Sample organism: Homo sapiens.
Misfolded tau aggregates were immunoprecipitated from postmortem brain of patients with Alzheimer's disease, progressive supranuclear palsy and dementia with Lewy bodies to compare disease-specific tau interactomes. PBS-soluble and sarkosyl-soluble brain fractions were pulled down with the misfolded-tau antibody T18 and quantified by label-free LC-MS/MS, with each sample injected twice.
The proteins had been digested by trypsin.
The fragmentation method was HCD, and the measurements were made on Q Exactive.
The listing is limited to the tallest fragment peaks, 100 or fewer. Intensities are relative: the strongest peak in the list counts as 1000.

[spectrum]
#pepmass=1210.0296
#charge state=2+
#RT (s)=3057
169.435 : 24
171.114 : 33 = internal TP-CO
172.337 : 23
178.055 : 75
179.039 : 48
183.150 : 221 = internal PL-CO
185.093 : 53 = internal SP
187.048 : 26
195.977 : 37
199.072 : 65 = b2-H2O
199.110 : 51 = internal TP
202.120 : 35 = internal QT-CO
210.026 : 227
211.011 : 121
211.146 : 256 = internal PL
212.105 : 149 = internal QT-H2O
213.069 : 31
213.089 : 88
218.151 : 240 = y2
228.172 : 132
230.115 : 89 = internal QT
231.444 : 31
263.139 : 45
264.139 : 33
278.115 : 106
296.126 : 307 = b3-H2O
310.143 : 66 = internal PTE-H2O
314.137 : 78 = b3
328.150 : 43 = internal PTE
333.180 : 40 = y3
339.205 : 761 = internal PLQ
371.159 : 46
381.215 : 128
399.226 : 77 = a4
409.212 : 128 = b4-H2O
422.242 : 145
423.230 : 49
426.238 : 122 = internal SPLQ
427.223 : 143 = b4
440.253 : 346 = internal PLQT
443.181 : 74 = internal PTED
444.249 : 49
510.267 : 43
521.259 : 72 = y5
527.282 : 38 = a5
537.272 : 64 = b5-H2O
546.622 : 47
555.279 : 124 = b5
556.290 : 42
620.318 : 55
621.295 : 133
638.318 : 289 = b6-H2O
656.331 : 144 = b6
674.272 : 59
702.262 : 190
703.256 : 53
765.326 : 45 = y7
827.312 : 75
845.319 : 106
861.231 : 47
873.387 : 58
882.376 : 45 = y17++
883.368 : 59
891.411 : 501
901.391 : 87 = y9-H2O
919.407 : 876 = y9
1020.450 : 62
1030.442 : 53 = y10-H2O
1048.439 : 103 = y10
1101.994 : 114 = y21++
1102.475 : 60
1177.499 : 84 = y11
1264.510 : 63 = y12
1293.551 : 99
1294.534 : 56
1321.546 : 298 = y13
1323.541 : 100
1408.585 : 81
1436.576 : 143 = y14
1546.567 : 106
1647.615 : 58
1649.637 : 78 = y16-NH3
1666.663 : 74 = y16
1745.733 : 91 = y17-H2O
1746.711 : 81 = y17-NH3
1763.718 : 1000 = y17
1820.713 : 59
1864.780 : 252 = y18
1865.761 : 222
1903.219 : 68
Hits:
  ESPLQTPTEDGSEEPGS(fo)ETSDAK | 85%
Formula: C97H151N25O47 | Backbone bonds with an ion: 16 of 22 | Taxon: Homo sapiens | Measured neutral mass: 2418.045 Da | Residues whose order the peaks leave open: E1-S2, T8-E9, P15-G16, S17-E18, T19-S20, A22-K23